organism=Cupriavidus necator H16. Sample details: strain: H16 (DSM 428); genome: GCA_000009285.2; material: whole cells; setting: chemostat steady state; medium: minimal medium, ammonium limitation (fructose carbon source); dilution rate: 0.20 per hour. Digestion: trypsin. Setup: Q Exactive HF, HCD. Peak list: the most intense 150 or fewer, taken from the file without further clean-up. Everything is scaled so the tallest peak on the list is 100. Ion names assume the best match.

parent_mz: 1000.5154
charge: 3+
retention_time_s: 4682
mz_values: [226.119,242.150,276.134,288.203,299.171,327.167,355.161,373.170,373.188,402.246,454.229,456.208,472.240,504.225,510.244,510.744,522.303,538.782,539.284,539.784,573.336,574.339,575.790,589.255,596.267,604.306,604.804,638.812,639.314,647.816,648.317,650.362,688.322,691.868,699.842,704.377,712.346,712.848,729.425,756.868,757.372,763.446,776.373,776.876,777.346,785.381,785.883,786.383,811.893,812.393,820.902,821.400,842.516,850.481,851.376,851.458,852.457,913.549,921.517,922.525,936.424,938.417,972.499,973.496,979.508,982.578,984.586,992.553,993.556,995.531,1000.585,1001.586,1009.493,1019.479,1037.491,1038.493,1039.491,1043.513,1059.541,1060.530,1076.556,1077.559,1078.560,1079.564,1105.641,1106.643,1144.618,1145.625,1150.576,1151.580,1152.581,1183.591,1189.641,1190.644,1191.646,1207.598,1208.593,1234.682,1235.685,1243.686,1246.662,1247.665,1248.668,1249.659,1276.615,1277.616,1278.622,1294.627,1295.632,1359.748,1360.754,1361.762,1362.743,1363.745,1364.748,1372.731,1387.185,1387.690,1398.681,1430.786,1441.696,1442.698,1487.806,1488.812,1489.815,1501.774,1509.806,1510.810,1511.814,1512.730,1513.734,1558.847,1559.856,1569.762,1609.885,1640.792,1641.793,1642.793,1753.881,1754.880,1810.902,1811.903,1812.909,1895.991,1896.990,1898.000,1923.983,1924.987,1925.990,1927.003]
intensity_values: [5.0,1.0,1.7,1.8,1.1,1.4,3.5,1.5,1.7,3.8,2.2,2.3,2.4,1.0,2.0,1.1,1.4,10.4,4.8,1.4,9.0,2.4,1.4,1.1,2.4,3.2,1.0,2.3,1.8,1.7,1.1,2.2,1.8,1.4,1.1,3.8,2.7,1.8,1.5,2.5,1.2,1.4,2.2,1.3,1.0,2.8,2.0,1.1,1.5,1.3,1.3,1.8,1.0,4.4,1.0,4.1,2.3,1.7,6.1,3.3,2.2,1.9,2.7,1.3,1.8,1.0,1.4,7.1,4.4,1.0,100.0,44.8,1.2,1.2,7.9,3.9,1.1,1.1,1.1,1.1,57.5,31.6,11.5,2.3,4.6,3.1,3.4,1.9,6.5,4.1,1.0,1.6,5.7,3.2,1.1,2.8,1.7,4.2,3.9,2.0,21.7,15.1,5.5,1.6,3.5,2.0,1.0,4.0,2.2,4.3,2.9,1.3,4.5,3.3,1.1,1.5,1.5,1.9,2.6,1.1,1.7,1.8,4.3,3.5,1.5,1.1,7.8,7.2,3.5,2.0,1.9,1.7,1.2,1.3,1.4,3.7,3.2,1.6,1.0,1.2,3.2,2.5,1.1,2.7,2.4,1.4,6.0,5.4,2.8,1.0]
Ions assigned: int PQ at 226.12 | int GAI at 242.15 | int QF at 276.13 | y(2) at 288.20 | int GAIG at 299.17 | b(3) at 373.19 | int PQFM at 504.23 | b(9)-H2O++ at 510.24 | b(9)-H2O++ iso1 at 510.74 | y(9)++ at 538.78 | y(9)++ iso1 at 539.28 | y(9)++ iso2 at 539.78 | y(5) at 573.34 | y(5) iso1 at 574.34 | b(10)++ at 575.79 | b(5) at 589.26 | b(11)++ at 604.31 | b(11)++ iso1 at 604.80 | b(12)-H2O++ at 638.81 | b(12)-H2O++ iso1 at 639.31 | b(12)++ at 647.82 | b(12)++ iso1 at 648.32 | b(6) at 688.32 | y(6) at 704.38 | b(13)-H2O++ at 712.35 | b(13)-H2O++ iso1 at 712.85 | b(14)++ at 756.87 | b(14)++ iso1 at 757.37 | b(15)-H2O++ at 776.37 | b(15)-H2O++ iso1 at 776.88 | b(15)++ at 785.38 | b(15)++ iso1 at 785.88 | b(15)++ iso2 at 786.38 | b(16)-H2O++ at 811.89 | b(16)-H2O++ iso1 at 812.39 | b(16)++ at 820.90 | b(16)++ iso1 at 821.40 | b(8) at 938.42 | y(8) at 979.51 | a(9) at 1009.49 | b(9)-H2O at 1019.48 | b(9) at 1037.49 | b(9) iso1 at 1038.49 | b(9) iso2 at 1039.49 | y(9)-NH3 at 1059.54 | y(9) at 1076.56 | y(9) iso1 at 1077.56 | y(9) iso2 at 1078.56 | y(9) iso3 at 1079.56 | b(10) at 1150.58 | b(10) iso1 at 1151.58 | b(10) iso2 at 1152.58 | y(10) at 1189.64 | y(10) iso1 at 1190.64 | y(10) iso2 at 1191.65 | b(11) at 1207.60 | b(11) iso1 at 1208.59 | y(11) at 1246.66 | y(11) iso1 at 1247.67 | y(11) iso2 at 1248.67 | b(12)-H2O at 1276.62 | b(12)-H2O iso1 at 1277.62 | b(12)-H2O iso2 at 1278.62 | b(12) at 1294.63 | b(12) iso1 at 1295.63 | y(12) at 1359.75 | y(12) iso1 at 1360.75 | y(12) iso2 at 1361.76 | y(13) at 1430.79 | b(13) at 1441.70 | b(13) iso1 at 1442.70 | y(14) at 1487.81 | y(14) iso1 at 1488.81 | y(14) iso2 at 1489.82 | b(14) at 1512.73 | b(14) iso1 at 1513.73 | y(15) at 1558.85 | y(15) iso1 at 1559.86 | b(15) at 1569.76 | b(16) at 1640.79 | b(16) iso1 at 1641.79 | b(16) iso2 at 1642.79 | b(17) at 1753.88 | b(17) iso1 at 1754.88 | b(18) at 1810.90 | b(18) iso1 at 1811.90 | b(18) iso2 at 1812.91 | a(19) at 1895.99 | a(19) iso1 at 1896.99 | b(19) at 1923.98 | b(19) iso1 at 1924.99 | b(19) iso2 at 1925.99 | b(19) iso3 at 1927.00
Peptide call: DTRTDVYSVLGSFAGAIGIPQFMPTSLR, high, 99%
Mods: none; Monoisotopic mass: 2998.5222 Da; Intensity explained: 56%; Source protein: Lytic murein transglycosylase B (mltB, Q0KDG6); Location: 200-227; Species: Cupriavidus necator; Order not shown by the fragments: D1-R3, T4-D5, Y7-S8, Q21-F22, P24-S26, L27-R28
Another precursor seems to contribute: TTSTVFQELAASIQAYLR (2+, m/z 1000.03): y(4) at 522.30 | y(5) at 650.36 | y(6) at 763.45 | y(7) at 850.48 | y(8) at 921.52 | y(9) at 992.55 | y(10) at 1105.64 | y(11) at 1234.68 | y(12) at 1362.74 | y(13) at 1509.81 | y(17) at 1898.00